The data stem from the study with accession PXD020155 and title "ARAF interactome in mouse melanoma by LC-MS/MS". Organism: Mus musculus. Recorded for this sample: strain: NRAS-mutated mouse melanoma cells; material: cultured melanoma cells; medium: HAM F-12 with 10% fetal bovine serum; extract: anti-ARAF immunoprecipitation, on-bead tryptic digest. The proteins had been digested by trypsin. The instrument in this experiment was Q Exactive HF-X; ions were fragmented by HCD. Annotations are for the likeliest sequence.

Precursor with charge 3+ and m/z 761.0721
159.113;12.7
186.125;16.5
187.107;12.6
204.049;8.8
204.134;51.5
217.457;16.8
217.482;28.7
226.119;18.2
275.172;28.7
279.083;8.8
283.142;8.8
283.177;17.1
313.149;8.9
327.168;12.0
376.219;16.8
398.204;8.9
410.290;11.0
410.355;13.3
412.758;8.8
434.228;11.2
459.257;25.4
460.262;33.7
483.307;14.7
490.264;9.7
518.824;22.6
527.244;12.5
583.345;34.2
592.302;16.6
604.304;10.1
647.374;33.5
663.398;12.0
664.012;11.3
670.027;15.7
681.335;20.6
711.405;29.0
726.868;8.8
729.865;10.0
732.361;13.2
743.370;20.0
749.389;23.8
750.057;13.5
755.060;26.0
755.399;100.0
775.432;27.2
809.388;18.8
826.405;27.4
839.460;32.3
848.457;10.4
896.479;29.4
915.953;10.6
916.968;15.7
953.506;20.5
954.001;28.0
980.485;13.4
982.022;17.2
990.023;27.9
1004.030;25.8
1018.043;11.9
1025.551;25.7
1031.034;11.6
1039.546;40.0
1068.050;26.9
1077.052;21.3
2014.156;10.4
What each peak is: [(186.125, "y(2)-18"), (187.107, "y(2)-17"), (204.134, "y(2)"), (275.172, "y(3)"), (376.219, "y(4)"), (483.307, "b(8)^2"), (490.264, "y(5)"), (518.824, "b(9)^2"), (583.345, "b(10)^2"), (604.304, "y(6)"), (647.374, "b(11)^2"), (711.405, "b(12)^2"), (732.361, "y(7)"), (755.399, "parent-17^3"), (775.432, "b(13)^2"), (839.460, "b(14)^2"), (896.479, "b(15)^2"), (953.506, "b(16)^2"), (954.001, "b(16)^2 iso1"), (1004.030, "b(17)^2"), (1031.034, "b(18)-17^2"), (1039.546, "b(18)^2"), (1068.050, "b(19)^2")]
Interpretation: RVRLQQALAEQQQQNNTAGK (prob. 99%)
Calculated mass: 2280.2047 Da
Mass error: -4.5 ppm
Share of listed intensity explained: 49%
Bond coverage: 12 of 19
Source protein: Mediator of RNA polymerase II transcription subunit 31 (Med31, Q9CXU1)
Protein positions: 112-131